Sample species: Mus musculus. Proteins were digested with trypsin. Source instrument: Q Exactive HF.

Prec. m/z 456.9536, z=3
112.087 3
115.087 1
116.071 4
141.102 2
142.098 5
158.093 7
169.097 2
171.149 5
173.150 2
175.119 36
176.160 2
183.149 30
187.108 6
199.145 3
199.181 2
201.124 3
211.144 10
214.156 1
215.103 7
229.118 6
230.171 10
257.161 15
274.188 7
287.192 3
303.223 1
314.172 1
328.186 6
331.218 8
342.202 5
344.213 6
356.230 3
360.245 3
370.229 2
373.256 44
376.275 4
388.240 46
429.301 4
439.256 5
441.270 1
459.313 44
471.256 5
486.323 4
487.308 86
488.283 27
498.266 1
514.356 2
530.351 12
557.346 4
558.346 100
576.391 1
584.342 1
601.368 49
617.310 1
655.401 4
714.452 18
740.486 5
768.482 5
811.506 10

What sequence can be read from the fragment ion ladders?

The neutral mass of the precursor (m/z 456.9536, 3+) is 1367.839 Da.

The y ions, taken from the C-terminus, build up from water plus a proton (19.018):
y1 175.119: +156.101 = R
y2 274.188: +99.069 = V
y3 373.256: +99.068 = V
y4 488.283: +115.027 = D
y5 601.368: +113.085 = L/I
y6 714.452: +113.084 = L/I
y7 811.506: +97.054 = P
Remaining mass between the last y ion and MH+: 557.34 = a gap of unknown composition

b ladder, starting at 1.007 for a proton, read from the N-terminus:
b1 331.218: +330.211 = T with the terminal +229.16
b2 388.240: +57.022 = G
b3 487.308: +99.068 = V
b4 558.346: +71.038 = A
b5 655.401: +97.055 = P
b6 768.482: +113.081 = L/I

This spectrum was matched to [TMT6plex]-TGVAPIIDVVR, which has a computed mass of 1367.834 Da. The mass differences alone cannot distinguish L from I.

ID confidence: 99%
Peak annotations: immonium R-NH3 112.087, int AP-CO 141.102, y1-NH3 158.093, int AP 169.097, int VV-CO 171.149, y1 175.119, int PI-CO 183.149, int DV-CO 187.108, int VV 199.145, int ID-CO 201.124, int PI 211.144, int DV 215.103, int ID 229.118, cleaved tag 230.171, y2-NH3 257.161, y2 274.188, a1 303.223, int DVV 314.172, int IDV 328.186, b1 331.218, int IID 342.202, y3-NH3 356.230, a2 360.245, b2-H2O 370.229, y3 373.256, b2 388.240, int PIID 439.256, int IIDV 441.270, a3 459.313, y4-NH3 471.256, b3 487.308, y4 488.283, a4 530.351, b4 558.346, y5-NH3 584.342, y5 601.368, b5 655.401, y6 714.452, a6 740.486, b6 768.482, y7 811.506